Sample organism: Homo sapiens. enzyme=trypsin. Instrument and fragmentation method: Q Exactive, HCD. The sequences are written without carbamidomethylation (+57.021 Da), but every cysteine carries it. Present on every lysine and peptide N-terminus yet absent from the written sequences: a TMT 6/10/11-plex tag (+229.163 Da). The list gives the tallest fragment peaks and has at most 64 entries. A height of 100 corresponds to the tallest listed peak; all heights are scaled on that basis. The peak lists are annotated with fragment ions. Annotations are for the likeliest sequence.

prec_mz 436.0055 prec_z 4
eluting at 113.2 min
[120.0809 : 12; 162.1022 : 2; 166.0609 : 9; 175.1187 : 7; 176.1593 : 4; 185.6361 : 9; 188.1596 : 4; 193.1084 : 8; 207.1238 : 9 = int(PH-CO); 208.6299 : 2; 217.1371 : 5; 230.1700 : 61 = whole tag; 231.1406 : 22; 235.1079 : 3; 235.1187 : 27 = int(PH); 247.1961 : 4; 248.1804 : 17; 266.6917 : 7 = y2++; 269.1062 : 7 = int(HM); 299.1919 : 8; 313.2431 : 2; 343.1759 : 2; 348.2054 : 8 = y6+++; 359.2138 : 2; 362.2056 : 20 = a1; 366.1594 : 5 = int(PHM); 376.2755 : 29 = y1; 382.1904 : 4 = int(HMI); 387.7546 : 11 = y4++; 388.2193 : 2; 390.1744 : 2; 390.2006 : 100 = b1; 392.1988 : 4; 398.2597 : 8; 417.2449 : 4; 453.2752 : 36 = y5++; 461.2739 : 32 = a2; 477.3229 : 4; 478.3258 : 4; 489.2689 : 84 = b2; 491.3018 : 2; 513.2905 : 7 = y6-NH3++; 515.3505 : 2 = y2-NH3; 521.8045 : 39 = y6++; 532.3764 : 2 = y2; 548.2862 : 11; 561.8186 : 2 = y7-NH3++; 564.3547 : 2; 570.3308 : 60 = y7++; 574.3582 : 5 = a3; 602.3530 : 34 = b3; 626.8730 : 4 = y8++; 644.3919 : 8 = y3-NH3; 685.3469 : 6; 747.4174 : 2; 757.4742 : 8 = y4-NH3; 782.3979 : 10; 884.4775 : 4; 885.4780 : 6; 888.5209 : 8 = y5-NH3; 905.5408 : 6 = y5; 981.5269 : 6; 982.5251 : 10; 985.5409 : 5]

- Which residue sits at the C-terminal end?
  K (lysine).

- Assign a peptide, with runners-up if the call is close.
  * CVLPHMIERK - 99%

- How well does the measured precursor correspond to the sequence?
  The theoretical m/z is 436.0059, which gives an error of -0.9 ppm.

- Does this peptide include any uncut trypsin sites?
  1; cleavage was missed after R9.

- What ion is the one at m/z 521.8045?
  The ion observed at m/z 521.8045 is y6++. It represents the last 6 residues (HMIERK), charge 2+.